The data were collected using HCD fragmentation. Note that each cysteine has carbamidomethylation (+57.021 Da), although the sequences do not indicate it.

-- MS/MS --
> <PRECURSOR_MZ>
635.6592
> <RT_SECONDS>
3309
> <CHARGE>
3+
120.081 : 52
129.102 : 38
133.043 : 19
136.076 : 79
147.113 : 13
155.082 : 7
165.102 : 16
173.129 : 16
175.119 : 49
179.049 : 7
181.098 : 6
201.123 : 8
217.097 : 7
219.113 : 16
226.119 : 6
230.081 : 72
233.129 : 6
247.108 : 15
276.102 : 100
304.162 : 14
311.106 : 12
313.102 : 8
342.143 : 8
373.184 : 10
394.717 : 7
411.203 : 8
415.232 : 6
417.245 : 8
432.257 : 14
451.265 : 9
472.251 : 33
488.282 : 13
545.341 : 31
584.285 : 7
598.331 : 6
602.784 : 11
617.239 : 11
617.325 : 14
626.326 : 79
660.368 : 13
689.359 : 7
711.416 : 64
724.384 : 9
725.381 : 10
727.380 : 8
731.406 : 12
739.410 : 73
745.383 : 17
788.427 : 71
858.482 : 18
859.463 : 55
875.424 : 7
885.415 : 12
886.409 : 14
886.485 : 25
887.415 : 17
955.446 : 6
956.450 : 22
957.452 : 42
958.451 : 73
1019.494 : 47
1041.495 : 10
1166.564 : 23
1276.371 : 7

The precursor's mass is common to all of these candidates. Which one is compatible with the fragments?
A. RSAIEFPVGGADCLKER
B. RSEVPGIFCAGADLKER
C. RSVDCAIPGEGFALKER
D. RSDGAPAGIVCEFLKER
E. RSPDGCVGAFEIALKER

B, that is, RSEVPGIFCAGADLKER. Matching b and y ions: 4 for A, 16 for B, 6 for C, 6 for D and 5 for E.

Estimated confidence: 99%
Fragment matches: 120.081: imm(F), 133.043: imm(C(cam)), 155.082: PG internal, 175.119: y1, 304.162: y2, 373.184: b3, 394.717: y7^2+, 415.232: y3-NH3, 432.257: y3, 472.251: b4, 545.341: y4, 598.331: a6, 626.326: b6, 660.368: y5, 711.416: a7, 731.406: y6, 739.410: b7, 788.427: y7, 858.482: a8, 859.463: y8, 886.485: b8, 1019.494: y9, 1166.564: y10